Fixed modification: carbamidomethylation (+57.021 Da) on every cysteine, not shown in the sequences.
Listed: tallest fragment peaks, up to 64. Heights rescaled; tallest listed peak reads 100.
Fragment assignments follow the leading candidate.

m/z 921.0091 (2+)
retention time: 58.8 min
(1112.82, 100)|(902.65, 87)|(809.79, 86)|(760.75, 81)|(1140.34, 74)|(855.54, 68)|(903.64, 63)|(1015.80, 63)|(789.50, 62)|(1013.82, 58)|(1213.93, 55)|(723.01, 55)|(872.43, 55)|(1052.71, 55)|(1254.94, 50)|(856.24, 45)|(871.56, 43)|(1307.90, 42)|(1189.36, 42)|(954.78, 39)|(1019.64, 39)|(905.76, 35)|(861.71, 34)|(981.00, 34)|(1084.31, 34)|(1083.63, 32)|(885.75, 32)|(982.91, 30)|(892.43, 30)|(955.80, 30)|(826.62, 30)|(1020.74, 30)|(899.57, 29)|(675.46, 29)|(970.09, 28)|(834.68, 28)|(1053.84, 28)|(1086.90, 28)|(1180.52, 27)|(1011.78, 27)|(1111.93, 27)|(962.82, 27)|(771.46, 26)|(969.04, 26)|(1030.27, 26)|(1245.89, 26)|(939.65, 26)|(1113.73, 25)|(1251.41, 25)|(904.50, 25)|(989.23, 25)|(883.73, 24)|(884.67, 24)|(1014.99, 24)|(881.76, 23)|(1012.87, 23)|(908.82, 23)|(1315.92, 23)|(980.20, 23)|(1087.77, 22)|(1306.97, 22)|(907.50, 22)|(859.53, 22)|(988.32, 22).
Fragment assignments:
y6 675.46
y7 +N 789.50
y8 +L 902.65
y9 +L 1015.80
y16^2 885.75
b8 826.62
b9 +L 939.65
b10 +L 1052.71
y7-H2O 771.46
y8+i 903.64
b10+i 1053.84
Peptide call: AVNILSDILLNSNLDAR
Estimated probability: 90%
Modifications: none
Chemical formula: C79H137N23O27
Explained intensity: 21%
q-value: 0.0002
Observed mass: 1840.004 Da

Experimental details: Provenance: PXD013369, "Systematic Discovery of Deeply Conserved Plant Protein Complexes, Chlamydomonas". The origin of the sample is Chlamydomonas reinhardtii. Conditions of this sample: run type: fraction series; material: whole cells; fraction: 50. Peptides were produced with trypsin as the protease. Fragmentation: CID. Expect fragment mass errors of up to 0.5 m/z.